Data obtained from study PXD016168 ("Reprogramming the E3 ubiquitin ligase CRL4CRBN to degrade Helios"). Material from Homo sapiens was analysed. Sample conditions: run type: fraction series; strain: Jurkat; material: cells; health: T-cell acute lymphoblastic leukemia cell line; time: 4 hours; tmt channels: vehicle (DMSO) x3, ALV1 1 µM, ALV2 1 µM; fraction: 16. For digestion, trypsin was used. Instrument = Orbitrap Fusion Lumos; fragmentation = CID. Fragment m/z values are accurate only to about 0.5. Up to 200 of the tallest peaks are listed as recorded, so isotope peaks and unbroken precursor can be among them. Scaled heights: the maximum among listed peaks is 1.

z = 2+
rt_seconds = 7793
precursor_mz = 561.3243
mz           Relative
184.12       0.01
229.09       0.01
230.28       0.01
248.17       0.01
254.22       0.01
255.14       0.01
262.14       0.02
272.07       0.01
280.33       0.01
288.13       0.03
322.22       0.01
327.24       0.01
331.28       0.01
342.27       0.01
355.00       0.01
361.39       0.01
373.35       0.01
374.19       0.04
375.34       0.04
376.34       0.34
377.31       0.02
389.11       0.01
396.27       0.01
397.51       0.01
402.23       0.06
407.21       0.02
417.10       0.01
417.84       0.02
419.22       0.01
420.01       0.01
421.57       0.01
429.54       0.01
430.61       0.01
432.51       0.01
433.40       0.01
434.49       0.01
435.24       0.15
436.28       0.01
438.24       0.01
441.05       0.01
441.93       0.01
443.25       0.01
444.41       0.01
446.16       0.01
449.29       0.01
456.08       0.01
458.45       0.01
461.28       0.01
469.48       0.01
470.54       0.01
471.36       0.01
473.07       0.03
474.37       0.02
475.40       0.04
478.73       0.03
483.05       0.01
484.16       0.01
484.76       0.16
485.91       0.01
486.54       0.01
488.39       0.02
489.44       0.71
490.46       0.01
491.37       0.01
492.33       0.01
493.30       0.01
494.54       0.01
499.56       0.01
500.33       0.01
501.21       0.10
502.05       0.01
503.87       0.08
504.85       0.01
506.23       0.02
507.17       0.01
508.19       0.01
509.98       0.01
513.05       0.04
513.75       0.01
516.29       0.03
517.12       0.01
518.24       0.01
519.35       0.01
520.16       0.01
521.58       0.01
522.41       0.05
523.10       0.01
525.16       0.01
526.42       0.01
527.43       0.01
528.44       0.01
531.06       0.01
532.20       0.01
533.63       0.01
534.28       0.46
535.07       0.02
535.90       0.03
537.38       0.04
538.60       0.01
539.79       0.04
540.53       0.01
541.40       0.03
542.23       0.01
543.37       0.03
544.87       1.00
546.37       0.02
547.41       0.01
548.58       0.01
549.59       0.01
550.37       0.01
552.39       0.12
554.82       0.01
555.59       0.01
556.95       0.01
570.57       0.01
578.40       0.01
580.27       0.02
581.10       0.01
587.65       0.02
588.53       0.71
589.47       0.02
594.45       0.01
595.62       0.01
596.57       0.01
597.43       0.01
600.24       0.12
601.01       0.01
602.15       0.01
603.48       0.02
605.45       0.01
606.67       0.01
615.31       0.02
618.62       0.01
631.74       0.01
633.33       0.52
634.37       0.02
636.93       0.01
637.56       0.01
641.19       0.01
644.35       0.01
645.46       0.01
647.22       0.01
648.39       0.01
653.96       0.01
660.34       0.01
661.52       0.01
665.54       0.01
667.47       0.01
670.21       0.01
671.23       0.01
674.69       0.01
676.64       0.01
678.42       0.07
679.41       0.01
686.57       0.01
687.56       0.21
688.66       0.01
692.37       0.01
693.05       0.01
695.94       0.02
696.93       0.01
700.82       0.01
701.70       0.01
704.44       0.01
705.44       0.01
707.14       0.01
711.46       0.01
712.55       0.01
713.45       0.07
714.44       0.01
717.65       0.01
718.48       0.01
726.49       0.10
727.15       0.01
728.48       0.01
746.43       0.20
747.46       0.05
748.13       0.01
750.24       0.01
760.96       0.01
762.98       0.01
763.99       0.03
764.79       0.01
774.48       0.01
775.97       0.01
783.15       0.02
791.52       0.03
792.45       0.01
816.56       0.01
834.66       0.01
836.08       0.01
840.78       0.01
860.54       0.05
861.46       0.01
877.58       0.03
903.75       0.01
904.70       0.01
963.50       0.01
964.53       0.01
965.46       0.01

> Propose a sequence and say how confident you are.
DGDFVVLK[TMT6plex] (confidence 99%)

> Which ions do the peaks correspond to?
y_1 +K[TMT6plex]: 376.34
y_2 +L: 489.44
y_3 +V: 588.53
y_4 +V: 687.56
y_5++ +F: 417.84
y_6++ +D: 475.40
y_7++ +G: 503.87
b_3 +DGD: 288.13
b_4 +F: 435.24
b_5 +V: 534.28
b_6 +V: 633.33
b_7 +L: 746.43
b_5-H2O: 516.29
b_6-H2O: 615.31
prec-H2O++: 552.39
y_1 iso1: 377.31
b_4 iso1: 436.28
y_2 iso1: 490.46
b_5-H2O iso1: 517.12
y_3 iso1: 589.47
b_6 iso1: 634.37
y_4 iso1: 688.66
b_7 iso1: 747.46

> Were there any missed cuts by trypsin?
No.

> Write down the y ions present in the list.
y1, y2, y3, y4, y5, y6 and y7.

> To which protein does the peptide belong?
tRNA (adenine(58)-N(1))-methyltransferase non-catalytic subunit TRM6 (TRMT6, Q9UJA5), residues 22 to 29.